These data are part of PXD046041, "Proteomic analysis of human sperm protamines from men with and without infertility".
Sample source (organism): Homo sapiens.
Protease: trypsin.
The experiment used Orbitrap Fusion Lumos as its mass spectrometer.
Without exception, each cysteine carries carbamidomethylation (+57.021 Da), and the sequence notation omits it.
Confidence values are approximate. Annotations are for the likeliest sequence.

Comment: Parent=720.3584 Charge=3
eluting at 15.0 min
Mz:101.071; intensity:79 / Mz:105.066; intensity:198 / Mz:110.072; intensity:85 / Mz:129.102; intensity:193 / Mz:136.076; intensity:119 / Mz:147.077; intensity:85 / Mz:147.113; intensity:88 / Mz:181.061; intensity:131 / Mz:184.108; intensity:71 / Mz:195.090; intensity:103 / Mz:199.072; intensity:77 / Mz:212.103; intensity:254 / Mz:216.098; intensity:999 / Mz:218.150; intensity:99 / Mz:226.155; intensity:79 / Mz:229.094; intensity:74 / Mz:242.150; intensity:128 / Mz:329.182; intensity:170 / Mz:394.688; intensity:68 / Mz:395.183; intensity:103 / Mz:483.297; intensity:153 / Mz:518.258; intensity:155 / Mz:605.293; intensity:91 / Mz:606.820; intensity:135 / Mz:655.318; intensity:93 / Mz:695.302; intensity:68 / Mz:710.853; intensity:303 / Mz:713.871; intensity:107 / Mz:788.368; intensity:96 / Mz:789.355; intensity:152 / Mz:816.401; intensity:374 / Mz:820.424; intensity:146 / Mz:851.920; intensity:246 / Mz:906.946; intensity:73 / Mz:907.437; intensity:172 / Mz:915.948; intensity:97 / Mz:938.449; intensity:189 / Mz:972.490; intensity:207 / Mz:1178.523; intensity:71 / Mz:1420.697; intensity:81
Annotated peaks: 147.113 [y1], 218.150 [y2], 518.258 [y5], 655.318 [y6], 938.449 [y8], 1420.697 [y12], 710.853 [y12²⁺], 816.401 [y14²⁺], 851.920 [y15²⁺], 915.948 [y16²⁺], 972.490 [y17²⁺], 216.098 [b2], 329.182 [b3], 129.102 [y1-H2O], 1178.523 [y10-NH3], 906.946 [y16-H2O²⁺], 907.437 [y16-NH3²⁺], 199.072 [b2-NH3], 184.108 [internal PN-CO], 195.090 [internal HG], 212.103 [internal PN], 226.155 [internal PK], 242.150 [internal QI], 101.071 [imm. Q], 110.072 [imm. H]
Proposed sequence: SQIQAPNPKQEPWHGENAK
Assignment confidence: 0.99
Modified residues: none; Precursor mass error: -1.0 ppm; Bonds covered: 10 of 18; Protein: Semenogelin-1 (SEMG1, P04279); Location: 386-404; Protein's organism: Homo sapiens; Residues the ladder does not order: S1-Q2, P6-N7, P8-E11, P12-W13, G15-N17